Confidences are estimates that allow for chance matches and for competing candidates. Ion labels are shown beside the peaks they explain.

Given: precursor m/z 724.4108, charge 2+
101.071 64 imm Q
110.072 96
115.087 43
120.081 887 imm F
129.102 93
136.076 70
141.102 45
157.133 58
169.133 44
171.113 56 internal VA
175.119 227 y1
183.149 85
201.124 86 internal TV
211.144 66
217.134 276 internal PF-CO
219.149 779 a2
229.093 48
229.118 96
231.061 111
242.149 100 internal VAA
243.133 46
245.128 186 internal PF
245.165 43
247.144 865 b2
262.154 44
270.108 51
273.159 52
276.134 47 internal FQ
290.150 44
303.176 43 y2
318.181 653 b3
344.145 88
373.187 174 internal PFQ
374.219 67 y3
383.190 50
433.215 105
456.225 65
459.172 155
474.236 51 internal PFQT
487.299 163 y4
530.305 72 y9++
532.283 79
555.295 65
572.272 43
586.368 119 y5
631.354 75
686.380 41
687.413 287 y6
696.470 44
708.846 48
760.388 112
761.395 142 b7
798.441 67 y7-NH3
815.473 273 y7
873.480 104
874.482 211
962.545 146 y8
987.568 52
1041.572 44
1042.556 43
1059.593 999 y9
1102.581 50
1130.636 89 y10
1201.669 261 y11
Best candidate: FVAAPFQTVLAQR
Assignment confidence: confident
Calculated mass: 1446.7983 Da
Error: +6.0 ppm
Matched intensity: 73%
Cleavages seen: 11 of 12
Protein's organism: Neurospora crassa
Stretches of unproven order: F1-V2

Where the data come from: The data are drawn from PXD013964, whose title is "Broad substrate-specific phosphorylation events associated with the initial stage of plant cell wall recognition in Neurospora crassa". Sample species: Neurospora crassa. Conditions of this sample: strain: FGSC 2489; genotype: wild type; medium: Vogel's salts, pre-grown on 2% sucrose; treatment: glucomannodextrins; dose: 2 mM; time: 2 minute. The sample was digested using trypsin. Recorded on Q Exactive.